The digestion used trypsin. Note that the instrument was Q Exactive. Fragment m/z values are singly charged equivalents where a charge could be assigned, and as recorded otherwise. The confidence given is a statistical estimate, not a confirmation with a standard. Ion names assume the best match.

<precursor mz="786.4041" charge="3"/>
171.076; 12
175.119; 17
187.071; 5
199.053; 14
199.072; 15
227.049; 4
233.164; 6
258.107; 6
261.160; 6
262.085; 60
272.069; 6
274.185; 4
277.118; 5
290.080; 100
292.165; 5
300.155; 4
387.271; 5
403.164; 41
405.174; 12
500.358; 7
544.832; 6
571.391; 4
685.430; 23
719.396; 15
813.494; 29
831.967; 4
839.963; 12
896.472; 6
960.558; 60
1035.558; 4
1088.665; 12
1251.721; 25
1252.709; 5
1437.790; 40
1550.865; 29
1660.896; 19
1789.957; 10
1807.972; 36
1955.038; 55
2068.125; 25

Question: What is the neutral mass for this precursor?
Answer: Mass (neutral) 2356.190 Da, computed as (m/z − 1.00728) × 3.

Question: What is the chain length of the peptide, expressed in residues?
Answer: Residue count: 19.

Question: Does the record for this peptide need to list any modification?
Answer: Yes. Modification entry: carbamidomethylation on C1.

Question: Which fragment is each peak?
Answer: 175.12 = y1, 274.19 = y2, 387.27 = y3, 500.36 = y4, 571.39 = y5, 685.43 = y6, 813.49 = y7, 960.56 = y8, 1088.67 = y9, 544.83 = y9++, 1251.72 = y10, 1437.79 = y12, 719.40 = y12++, 1550.87 = y13, 839.96 = y14++, 1807.97 = y15, 1955.04 = y16, 2068.13 = y17, 290.08 = b2, 403.16 = b3, 1660.90 = y14-H2O, 1789.96 = y15-H2O, 272.07 = b2-H2O, 262.09 = a2, 187.07 = int(GE), 233.16 = int(LF-CO), 258.11 = int(EQ), 261.16 = int(LF), 277.12 = int(FE), 292.17 = int(YK), 300.16 = int(LGE), 405.17 = int(FEQ)

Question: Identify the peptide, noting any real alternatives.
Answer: C[+57.0215]ELFEQLGEYKFQNALLVR (prob. 99%)

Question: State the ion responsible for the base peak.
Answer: Assignment for m/z 290.080: b2, i.e. the first 2 residues (CE), charge 1+.